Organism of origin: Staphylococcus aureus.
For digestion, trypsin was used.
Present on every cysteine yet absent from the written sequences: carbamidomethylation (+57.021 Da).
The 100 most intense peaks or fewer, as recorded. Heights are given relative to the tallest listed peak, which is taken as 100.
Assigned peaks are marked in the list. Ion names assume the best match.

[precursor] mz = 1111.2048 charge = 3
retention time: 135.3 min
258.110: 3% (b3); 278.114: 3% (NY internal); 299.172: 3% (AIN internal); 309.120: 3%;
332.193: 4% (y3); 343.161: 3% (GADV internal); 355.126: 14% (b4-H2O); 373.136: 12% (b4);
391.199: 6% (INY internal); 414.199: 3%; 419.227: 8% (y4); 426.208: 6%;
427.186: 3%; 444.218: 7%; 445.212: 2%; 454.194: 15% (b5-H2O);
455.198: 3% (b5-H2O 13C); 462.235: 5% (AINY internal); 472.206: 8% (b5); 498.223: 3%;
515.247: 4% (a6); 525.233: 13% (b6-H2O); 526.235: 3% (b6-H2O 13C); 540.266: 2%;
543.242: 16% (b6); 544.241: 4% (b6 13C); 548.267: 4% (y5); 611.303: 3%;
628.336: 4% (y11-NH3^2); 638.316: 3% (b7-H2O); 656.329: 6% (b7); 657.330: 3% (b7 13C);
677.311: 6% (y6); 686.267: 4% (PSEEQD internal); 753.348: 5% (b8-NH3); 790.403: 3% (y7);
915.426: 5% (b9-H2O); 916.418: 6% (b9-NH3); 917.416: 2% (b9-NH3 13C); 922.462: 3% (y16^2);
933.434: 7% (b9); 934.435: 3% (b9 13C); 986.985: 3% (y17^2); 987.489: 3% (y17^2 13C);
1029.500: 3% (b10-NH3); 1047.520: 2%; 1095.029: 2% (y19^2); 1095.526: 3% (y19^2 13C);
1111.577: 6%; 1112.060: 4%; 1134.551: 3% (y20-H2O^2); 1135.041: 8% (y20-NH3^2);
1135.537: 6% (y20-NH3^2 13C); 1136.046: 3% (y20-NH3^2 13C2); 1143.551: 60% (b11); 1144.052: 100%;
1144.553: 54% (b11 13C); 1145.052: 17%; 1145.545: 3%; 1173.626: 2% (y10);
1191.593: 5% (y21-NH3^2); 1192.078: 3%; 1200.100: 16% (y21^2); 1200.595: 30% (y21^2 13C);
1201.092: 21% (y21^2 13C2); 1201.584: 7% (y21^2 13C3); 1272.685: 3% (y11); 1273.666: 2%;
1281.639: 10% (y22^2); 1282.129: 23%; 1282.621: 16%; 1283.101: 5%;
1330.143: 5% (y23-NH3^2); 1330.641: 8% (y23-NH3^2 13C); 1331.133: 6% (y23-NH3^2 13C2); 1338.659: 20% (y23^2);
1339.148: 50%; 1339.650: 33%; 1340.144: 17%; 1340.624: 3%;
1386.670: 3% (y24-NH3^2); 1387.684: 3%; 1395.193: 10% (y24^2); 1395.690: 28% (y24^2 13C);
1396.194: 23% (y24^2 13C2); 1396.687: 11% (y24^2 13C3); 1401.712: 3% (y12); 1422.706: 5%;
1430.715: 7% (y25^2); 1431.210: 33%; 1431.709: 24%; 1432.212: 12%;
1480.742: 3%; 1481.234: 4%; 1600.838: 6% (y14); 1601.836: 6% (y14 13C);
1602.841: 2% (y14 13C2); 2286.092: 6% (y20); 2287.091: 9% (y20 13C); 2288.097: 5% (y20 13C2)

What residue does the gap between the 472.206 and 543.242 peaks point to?
Gap of 71.036 observed, consistent with residue mass 71.037 for alanine (A).

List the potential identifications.
EGADVAINYLPSEEQDAQEVRQVIEESGQK, 99%